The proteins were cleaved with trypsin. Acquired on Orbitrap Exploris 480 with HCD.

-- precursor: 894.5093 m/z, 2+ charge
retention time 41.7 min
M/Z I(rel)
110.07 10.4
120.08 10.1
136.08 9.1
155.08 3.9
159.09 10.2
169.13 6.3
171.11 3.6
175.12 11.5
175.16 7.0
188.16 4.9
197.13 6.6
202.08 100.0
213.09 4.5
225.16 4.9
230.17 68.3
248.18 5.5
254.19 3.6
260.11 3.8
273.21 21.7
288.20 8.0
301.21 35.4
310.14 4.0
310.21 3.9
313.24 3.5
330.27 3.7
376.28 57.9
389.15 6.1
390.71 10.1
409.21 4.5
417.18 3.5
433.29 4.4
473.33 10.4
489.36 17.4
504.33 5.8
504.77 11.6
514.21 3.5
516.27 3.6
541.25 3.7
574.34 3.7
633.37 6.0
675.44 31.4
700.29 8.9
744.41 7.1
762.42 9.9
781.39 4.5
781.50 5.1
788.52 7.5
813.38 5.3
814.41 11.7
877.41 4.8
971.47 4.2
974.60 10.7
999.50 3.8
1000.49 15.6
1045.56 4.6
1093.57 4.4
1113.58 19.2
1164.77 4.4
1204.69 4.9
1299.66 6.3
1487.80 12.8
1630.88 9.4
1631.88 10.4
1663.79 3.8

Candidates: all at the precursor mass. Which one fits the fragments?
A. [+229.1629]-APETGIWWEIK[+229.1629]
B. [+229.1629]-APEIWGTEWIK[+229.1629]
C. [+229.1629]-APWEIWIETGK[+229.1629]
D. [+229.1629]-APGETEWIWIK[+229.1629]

Best fit: D
b and y ions with a match: 6 for A, 8 for B, 6 for C and 13 for D.

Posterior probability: 99%
Matched peaks:
mz,ion
159.09,imm W
230.17,intact tag
273.21,a1
301.21,b1
376.28,y1
417.18,internal TEW
489.36,y2
514.21,internal PGETE
675.44,y3
700.29,internal PGETEW
744.41,y10++
788.52,y4
814.41,b6
974.60,y5
1000.49,b7
1113.58,b8
1204.69,y7
1299.66,b9
1487.80,y10